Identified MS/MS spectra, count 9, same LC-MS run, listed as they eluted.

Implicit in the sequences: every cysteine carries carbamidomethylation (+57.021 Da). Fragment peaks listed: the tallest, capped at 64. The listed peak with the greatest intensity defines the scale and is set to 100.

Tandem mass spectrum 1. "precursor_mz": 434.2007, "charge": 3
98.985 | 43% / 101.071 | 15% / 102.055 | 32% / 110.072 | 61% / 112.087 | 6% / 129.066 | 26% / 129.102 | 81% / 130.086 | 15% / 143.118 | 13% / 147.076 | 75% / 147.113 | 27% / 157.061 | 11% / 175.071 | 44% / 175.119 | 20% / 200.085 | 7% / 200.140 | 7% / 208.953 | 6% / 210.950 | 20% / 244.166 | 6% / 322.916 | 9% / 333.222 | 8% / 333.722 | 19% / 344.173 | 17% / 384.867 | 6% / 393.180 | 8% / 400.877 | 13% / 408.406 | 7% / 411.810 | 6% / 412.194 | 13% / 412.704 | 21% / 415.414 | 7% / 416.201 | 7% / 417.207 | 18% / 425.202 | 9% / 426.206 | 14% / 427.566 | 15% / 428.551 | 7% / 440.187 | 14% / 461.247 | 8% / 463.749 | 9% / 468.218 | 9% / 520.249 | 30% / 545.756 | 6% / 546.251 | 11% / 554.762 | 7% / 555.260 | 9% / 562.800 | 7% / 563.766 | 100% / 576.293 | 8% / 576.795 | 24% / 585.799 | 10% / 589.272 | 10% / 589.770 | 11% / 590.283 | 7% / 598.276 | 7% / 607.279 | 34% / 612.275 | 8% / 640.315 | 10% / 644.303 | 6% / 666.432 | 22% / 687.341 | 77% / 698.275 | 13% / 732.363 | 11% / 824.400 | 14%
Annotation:
| m/z | ion |
|---|---|
| 175.119 | y1 |
| 461.247 | y4 |
| 590.283 | y5 |
| 687.341 | y6 |
| 344.173 | y6++ |
| 824.400 | y7 |
| 412.704 | y7++ |
| 520.249 | y9++ |
| 563.766 | y10++ |
| 607.279 | y11++ |
| 175.071 | b2 |
| 468.218 | y8-NH3++ |
| 554.762 | y10-H2O++ |
| 598.276 | y11-H2O++ |
| 157.061 | b2-H2O |
| 147.076 | a2 |
| 440.187 | internal-SSQH |
| 101.071 | imm(Q) |
| 102.055 | imm(E) |
| 110.072 | imm(H) |
| 112.087 | imm(R-NH3) |
| 555.260 | y10-H2O++ iso1 |
Interpretation: SSSSQHPEQTGR (0.99)
Calculated monoisotopic mass: 1299.5804 Da
Explained intensity: 52%
Observed mass: 1299.580 Da

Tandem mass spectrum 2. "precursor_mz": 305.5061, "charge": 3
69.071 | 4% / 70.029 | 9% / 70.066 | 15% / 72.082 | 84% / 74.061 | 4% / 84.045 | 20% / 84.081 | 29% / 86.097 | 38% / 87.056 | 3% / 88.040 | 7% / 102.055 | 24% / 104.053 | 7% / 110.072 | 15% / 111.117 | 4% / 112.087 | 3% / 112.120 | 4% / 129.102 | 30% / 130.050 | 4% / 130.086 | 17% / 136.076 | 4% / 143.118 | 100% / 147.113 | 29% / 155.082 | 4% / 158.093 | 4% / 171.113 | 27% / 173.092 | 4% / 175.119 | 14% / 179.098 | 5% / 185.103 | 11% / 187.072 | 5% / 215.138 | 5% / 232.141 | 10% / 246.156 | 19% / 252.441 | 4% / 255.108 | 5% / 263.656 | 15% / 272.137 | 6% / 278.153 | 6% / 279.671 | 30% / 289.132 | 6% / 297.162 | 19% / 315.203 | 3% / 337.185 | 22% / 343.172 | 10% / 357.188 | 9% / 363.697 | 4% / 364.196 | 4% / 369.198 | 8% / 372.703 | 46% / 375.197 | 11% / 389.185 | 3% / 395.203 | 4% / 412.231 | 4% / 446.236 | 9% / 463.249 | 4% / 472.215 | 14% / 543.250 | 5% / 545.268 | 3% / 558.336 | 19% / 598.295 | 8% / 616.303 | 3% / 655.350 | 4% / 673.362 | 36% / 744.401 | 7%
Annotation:
| m/z | ion |
|---|---|
| 147.113 | y1 |
| 74.061 | y1++ |
| 315.203 | y3 |
| 558.336 | y5 |
| 279.671 | y5++ |
| 673.362 | y6 |
| 337.185 | y6++ |
| 744.401 | y7 |
| 372.703 | y7++ |
| 171.113 | b2 |
| 129.102 | y1-H2O |
| 130.086 | y1-NH3 |
| 655.350 | y6-H2O |
| 363.697 | y7-H2O++ |
| 143.118 | a2 |
| 187.072 | internal-AN[+0.9840] |
| 412.231 | internal-SRPA |
| 70.066 | imm(P) |
| 72.082 | imm(V) |
| 84.081 | imm(K-NH3) |
| 112.087 | imm(R-NH3) |
Interpretation: AVAN[+0.9840]SRPAK (0.95)
Calculated monoisotopic mass: 913.4981 Da
Explained intensity: 58%
Observed mass: 913.496 Da

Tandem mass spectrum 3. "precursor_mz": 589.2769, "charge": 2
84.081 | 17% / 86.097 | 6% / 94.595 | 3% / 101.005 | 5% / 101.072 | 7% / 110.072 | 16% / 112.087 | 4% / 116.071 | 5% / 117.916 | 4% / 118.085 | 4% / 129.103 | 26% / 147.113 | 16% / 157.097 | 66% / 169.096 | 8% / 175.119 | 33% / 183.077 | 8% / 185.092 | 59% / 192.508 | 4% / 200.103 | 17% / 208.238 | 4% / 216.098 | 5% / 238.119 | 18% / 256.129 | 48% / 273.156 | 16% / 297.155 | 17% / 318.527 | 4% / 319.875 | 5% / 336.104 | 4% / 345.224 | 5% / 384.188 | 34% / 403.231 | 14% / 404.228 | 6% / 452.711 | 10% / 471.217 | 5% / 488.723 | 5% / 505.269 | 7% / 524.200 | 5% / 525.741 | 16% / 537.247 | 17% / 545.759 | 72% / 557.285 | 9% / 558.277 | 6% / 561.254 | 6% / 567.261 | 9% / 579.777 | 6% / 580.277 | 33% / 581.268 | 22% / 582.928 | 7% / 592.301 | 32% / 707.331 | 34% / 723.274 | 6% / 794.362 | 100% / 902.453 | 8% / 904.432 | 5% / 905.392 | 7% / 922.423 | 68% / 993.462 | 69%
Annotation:
| m/z | ion |
|---|---|
| 175.119 | y1 |
| 404.228 | y3 |
| 505.269 | y4 |
| 592.301 | y5 |
| 707.331 | y6 |
| 794.362 | y7 |
| 922.423 | y8 |
| 993.462 | y9 |
| 545.759 | y10++ |
| 185.092 | b2 |
| 256.129 | b3 |
| 384.188 | b4 |
| 471.217 | b5 |
| 905.392 | y8-NH3 |
| 452.711 | y8-H2O++ |
| 488.723 | y9-NH3++ |
| 537.247 | y10-NH3++ |
| 238.119 | b3-H2O |
| 157.097 | a2 |
| 169.096 | internal-PA |
| 200.103 | internal-AQ |
| 216.098 | internal-QS |
| 297.155 | internal-PAQ |
| 101.072 | imm(Q) |
| 112.087 | imm(R-NH3) |
Interpretation: SPAQSDSTTQR (0.99)
Calculated monoisotopic mass: 1176.5371 Da
Explained intensity: 71%
Observed mass: 1176.539 Da

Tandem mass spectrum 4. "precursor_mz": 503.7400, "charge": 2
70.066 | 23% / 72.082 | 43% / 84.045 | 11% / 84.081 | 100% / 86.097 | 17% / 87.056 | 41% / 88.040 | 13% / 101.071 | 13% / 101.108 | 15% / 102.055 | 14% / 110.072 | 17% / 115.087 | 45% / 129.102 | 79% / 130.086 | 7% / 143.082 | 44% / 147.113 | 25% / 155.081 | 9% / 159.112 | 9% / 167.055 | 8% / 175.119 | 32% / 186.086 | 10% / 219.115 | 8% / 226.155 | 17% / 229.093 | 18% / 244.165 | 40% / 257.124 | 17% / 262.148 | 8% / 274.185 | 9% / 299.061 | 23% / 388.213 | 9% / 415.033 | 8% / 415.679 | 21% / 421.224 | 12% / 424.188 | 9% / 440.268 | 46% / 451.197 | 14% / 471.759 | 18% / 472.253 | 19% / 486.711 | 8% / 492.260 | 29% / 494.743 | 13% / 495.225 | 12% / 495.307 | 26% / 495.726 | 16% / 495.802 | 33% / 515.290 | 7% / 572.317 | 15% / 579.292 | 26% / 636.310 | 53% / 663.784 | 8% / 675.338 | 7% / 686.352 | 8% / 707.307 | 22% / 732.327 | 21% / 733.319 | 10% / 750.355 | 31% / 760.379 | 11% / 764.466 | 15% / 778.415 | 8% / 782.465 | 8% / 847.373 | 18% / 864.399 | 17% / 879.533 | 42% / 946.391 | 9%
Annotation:
| m/z | ion |
|---|---|
| 175.119 | y1 |
| 274.185 | y2 |
| 421.224 | y3 |
| 492.260 | y4 |
| 579.292 | y5 |
| 636.310 | y6 |
| 750.355 | y7 |
| 864.399 | y8 |
| 143.082 | b2 |
| 257.124 | b3 |
| 515.290 | y5-CH4SO |
| 572.317 | y6-CH4SO |
| 847.373 | y8-NH3 |
| 424.188 | y8-NH3++ |
| 115.087 | a2 |
| 495.225 | parent-NH3++ |
| 72.082 | imm(V) |
| 87.056 | imm(N) |
Interpretation: AANNGSAM[+15.9949]VR (0.99)
Calculated monoisotopic mass: 1005.4662 Da
Explained intensity: 34%
Observed mass: 1005.465 Da

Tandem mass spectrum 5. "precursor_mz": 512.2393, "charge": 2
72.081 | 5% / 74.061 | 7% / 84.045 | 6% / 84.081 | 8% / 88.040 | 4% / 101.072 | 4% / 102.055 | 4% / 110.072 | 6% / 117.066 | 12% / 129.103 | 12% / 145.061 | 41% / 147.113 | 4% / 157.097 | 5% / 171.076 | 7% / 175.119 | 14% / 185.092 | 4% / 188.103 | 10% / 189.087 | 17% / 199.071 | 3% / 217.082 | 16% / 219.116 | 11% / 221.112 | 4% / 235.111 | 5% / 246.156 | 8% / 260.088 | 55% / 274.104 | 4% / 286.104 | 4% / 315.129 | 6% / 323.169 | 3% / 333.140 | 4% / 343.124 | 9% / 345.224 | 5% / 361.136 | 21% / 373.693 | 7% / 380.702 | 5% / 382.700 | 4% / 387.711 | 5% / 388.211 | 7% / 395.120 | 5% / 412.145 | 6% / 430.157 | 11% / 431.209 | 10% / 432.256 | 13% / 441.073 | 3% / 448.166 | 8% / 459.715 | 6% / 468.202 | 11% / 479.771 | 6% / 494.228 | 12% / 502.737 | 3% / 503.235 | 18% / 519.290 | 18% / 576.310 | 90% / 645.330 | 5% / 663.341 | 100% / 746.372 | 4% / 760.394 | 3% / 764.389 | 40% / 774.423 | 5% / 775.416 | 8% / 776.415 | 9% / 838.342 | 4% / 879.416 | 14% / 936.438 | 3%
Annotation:
| m/z | ion |
|---|---|
| 175.119 | y1 |
| 246.156 | y2 |
| 345.224 | y3 |
| 432.256 | y4 |
| 519.290 | y5 |
| 576.310 | y6 |
| 663.341 | y7 |
| 764.389 | y8 |
| 382.700 | y8++ |
| 879.416 | y9 |
| 936.438 | y10 |
| 145.061 | b2 |
| 260.088 | b3 |
| 361.136 | b4 |
| 448.166 | b5 |
| 645.330 | y7-H2O |
| 323.169 | y7-H2O++ |
| 746.372 | y8-H2O |
| 373.693 | y8-H2O++ |
| 431.209 | y9-H2O++ |
| 459.715 | y10-H2O++ |
| 343.124 | b4-H2O |
| 430.157 | b5-H2O |
| 117.066 | a2 |
| 333.140 | a4 |
| 503.235 | parent-H2O++ |
| 171.076 | internal-TS-H2O |
| 189.087 | internal-TS |
| 199.071 | internal-DT-H2O |
| 217.082 | internal-DT |
| 274.104 | internal-GDT |
| 72.081 | imm(V) |
| 74.061 | imm(T) |
| 88.040 | imm(D) |
Interpretation: SGDTSGSSVAR (0.99)
Calculated monoisotopic mass: 1022.4629 Da
Explained intensity: 76%
Observed mass: 1022.464 Da

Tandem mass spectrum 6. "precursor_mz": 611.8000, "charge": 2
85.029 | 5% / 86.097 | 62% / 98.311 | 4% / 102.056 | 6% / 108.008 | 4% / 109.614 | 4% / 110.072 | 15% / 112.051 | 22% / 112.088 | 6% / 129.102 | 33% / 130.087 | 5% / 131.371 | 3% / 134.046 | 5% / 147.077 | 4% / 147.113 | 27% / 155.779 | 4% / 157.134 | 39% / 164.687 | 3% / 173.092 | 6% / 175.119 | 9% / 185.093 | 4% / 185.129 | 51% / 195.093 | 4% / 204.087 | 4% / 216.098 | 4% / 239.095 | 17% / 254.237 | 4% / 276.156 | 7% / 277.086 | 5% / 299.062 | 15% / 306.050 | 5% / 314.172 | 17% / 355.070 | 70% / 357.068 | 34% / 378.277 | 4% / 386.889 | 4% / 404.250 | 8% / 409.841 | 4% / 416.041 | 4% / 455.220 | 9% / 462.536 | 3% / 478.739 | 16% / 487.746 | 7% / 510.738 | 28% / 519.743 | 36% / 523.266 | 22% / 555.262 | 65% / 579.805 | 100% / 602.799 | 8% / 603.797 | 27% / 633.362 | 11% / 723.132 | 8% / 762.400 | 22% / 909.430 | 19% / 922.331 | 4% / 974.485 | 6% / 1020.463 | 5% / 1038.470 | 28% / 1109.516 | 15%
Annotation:
| m/z | ion |
|---|---|
| 147.113 | y1 |
| 276.156 | y2 |
| 404.250 | y3 |
| 633.362 | y5 |
| 762.400 | y6 |
| 909.430 | y7 |
| 455.220 | y7++ |
| 1038.470 | y8 |
| 519.743 | y8++ |
| 1109.516 | y9 |
| 555.262 | y9++ |
| 185.129 | b2 |
| 314.172 | b3 |
| 129.102 | y1-H2O |
| 130.087 | y1-NH3 |
| 974.485 | y8-CH4SO |
| 1020.463 | y8-H2O |
| 487.746 | y8-CH4SO++ |
| 510.738 | y8-H2O++ |
| 523.266 | y9-CH4SO++ |
| 157.134 | a2 |
| 579.805 | parent-CH4SO++ |
| 602.799 | parent-H2O++ |
| 277.086 | internal-EM[+15.9949] |
| 86.097 | imm(L/I) |
| 102.056 | imm(E) |
Interpretation: IAEM[+15.9949]ETQKEK (0.90)
Calculated monoisotopic mass: 1221.5911 Da
Explained intensity: 66%
Observed mass: 1221.585 Da

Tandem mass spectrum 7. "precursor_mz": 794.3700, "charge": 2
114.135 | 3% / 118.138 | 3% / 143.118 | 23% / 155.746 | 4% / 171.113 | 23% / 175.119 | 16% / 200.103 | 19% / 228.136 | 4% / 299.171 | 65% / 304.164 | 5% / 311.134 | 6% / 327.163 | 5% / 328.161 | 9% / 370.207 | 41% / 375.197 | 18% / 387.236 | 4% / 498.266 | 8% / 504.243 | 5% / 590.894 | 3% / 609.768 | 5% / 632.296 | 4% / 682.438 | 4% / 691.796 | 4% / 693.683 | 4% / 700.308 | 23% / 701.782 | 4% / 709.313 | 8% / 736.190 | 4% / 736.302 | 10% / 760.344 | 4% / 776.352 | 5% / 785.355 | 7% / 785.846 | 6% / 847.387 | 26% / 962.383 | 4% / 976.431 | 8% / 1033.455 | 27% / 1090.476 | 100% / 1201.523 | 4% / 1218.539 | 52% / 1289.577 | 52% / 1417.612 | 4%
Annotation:
| m/z | ion |
|---|---|
| 175.119 | y1 |
| 304.164 | y2 |
| 375.197 | y3 |
| 504.243 | y4 |
| 632.296 | y5 |
| 760.344 | y6 |
| 847.387 | y7 |
| 976.431 | y8 |
| 1033.455 | y9 |
| 1090.476 | y10 |
| 1218.539 | y11 |
| 609.768 | y11++ |
| 1289.577 | y12 |
| 1417.612 | y13 |
| 709.313 | y13++ |
| 171.113 | b2 |
| 299.171 | b3 |
| 370.207 | b4 |
| 498.266 | b5 |
| 1201.523 | y11-NH3 |
| 700.308 | y13-H2O++ |
| 143.118 | a2 |
| 785.355 | parent-H2O++ |
| 785.846 | parent-NH3++ |
| 200.103 | internal-QA |
| 228.136 | internal-VQ |
| 328.161 | internal-QAQ |
Interpretation: AVQAQGGESQQEAQ[+0.9840]R (0.99)
Calculated monoisotopic mass: 1586.7285 Da
Explained intensity: 89%
Observed mass: 1586.725 Da

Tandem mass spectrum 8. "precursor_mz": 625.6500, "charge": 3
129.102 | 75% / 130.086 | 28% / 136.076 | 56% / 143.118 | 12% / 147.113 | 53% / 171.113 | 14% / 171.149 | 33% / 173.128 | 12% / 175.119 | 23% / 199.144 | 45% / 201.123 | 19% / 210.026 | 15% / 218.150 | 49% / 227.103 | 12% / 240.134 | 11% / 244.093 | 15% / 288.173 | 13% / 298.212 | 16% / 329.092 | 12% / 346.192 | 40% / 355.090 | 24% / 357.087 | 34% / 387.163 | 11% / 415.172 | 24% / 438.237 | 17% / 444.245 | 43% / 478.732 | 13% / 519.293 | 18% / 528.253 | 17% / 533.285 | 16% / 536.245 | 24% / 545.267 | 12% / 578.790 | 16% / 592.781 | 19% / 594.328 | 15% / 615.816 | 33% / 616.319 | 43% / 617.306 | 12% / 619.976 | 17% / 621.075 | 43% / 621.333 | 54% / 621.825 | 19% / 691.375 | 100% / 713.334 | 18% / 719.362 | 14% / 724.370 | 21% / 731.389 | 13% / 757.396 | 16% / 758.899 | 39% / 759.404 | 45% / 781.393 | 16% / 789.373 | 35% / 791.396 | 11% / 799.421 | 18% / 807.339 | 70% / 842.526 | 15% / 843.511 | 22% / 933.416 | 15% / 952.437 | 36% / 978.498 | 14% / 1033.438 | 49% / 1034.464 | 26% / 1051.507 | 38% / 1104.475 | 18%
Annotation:
| m/z | ion |
|---|---|
| 147.113 | y1 |
| 438.237 | y3 |
| 594.328 | y5 |
| 691.375 | y6 |
| 346.192 | y6++ |
| 799.421 | y14++ |
| 533.285 | y14+++ |
| 415.172 | b3 |
| 528.253 | b4 |
| 713.334 | b6 |
| 478.732 | b8++ |
| 536.245 | b9++ |
| 592.781 | b10++ |
| 719.362 | b13++ |
| 129.102 | y1-H2O |
| 130.086 | y1-NH3 |
| 519.293 | y4-H2O |
| 619.976 | parent-NH3+++ |
| 545.267 | internal-PGVYQ |
| 136.076 | imm(Y) |
Interpretation: YNHINAKDDLPGVYQK (0.99)
Calculated monoisotopic mass: 1873.9323 Da
Explained intensity: 34%
Observed mass: 1873.928 Da

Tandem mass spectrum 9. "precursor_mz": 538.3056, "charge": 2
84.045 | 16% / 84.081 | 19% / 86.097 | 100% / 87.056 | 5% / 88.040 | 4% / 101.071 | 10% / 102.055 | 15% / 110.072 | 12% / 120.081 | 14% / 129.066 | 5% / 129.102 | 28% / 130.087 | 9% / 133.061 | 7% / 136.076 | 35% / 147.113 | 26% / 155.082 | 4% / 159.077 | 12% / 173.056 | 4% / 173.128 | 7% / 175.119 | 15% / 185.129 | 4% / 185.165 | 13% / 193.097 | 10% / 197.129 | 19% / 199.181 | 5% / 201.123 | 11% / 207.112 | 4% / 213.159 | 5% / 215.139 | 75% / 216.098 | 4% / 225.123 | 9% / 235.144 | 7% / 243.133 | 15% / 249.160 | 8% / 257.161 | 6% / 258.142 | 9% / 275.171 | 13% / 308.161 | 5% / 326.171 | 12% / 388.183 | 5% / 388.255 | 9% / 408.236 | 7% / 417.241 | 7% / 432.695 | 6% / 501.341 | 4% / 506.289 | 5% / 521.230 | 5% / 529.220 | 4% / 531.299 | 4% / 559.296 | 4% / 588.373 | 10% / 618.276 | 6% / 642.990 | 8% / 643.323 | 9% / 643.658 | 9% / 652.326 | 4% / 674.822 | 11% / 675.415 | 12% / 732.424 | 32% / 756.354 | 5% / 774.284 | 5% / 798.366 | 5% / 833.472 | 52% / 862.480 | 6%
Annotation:
| m/z | ion |
|---|---|
| 147.113 | y1 |
| 275.171 | y2 |
| 388.255 | y3 |
| 501.341 | y4 |
| 588.373 | y5 |
| 732.424 | y7 |
| 833.472 | y8 |
| 417.241 | y8++ |
| 243.133 | b2 |
| 129.102 | y1-H2O |
| 130.087 | y1-NH3 |
| 257.161 | y2-H2O |
| 258.142 | y2-NH3 |
| 408.236 | y8-H2O++ |
| 225.123 | b2-H2O |
| 326.171 | b3-H2O |
| 102.055 | a1 |
| 215.139 | a2 |
| 159.077 | internal-TG |
| 173.128 | internal-SL-CO |
| 201.123 | internal-SL |
| 84.045 | imm(E-H2O) |
| 84.081 | imm(K-NH3) |
| 86.097 | imm(L/I) |
| 101.071 | imm(Q) |
Interpretation: EITGSSLIQK (0.99)
Calculated monoisotopic mass: 1074.5921 Da
Explained intensity: 63%
Observed mass: 1074.597 Da

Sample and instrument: Origin (species): Homo sapiens. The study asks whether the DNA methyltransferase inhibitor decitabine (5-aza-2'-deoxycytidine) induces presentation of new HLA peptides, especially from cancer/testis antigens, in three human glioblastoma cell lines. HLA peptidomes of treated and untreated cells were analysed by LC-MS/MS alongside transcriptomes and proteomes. Recorded for this sample: material: glioblastoma cell line cells. The spectra were recorded with HCD fragmentation.